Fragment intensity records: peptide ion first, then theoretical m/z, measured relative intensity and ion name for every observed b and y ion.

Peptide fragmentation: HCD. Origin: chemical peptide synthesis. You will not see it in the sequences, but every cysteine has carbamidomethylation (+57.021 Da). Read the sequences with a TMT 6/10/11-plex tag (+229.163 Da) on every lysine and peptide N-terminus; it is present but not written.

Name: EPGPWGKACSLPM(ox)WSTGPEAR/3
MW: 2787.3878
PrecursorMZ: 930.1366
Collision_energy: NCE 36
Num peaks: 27
175.119 20 y1
246.156 32 y2
359.213 100 b1
472.251 6 y4
513.287 11 b3
529.273 23 y5
574.264 1 y10++
605.853 13 b7++
630.321 14 y6
641.371 11 b8++
717.353 19 y7
721.387 13 b9++
764.903 31 b10++
796.419 6 b5
821.445 35 b11++
869.971 2 b12++
903.432 24 y8
943.489 3 b13++
1130.568 3 b16++
1138.561 2 y18++
1147.520 8 y10
1207.605 2 b18++
1215.598 4 y20++
1260.604 2 y11
1281.736 2 b8
1528.798 2 b10
1641.882 3 b11

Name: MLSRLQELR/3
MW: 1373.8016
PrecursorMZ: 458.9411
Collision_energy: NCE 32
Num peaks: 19
175.119 35 y1
288.203 73 y2
329.698 2 y5++
359.218 17 b4++
361.211 12 b1
407.748 2 y6++
415.760 3 b5++
417.246 14 y3
451.264 2 y7++
474.295 20 b2
479.789 18 b6++
507.806 11 y8++
544.310 100 b7++
545.304 32 y4
561.327 9 b3
600.852 24 b8++
658.388 23 y5
814.489 2 y6
1087.613 2 b7

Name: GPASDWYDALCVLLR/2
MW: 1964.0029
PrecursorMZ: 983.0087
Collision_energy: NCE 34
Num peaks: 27
175.119 40 y1
287.192 33 b1
288.203 7 y2
401.287 8 y3
455.282 16 b3
500.355 6 y4
542.314 13 b4
657.341 84 b5
660.386 7 y5
773.470 6 y6
839.917 3 y14++
843.420 24 b6
844.507 100 y7
959.534 15 y8
1006.483 13 b7
1121.510 58 b8
1192.547 26 b9
1305.631 19 b10
1308.677 66 y10
1423.704 9 y11
1465.662 11 b11
1510.736 13 y12
1564.730 7 b12
1581.773 5 y13
1677.814 5 b13
1678.826 21 y14
1790.898 9 b14

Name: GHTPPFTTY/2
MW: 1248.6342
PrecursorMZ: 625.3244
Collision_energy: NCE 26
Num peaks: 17
182.081 9 y1
283.129 24 y2
311.679 2 b4++
360.206 2 b5++
384.177 6 y3
424.251 23 b2
433.740 36 b6++
484.264 22 b7++
525.298 100 b3
534.787 17 b8++
622.351 3 b4
628.298 8 y5
725.350 65 y6
826.398 5 y7
866.472 33 b6
967.520 14 b7
1068.568 2 b8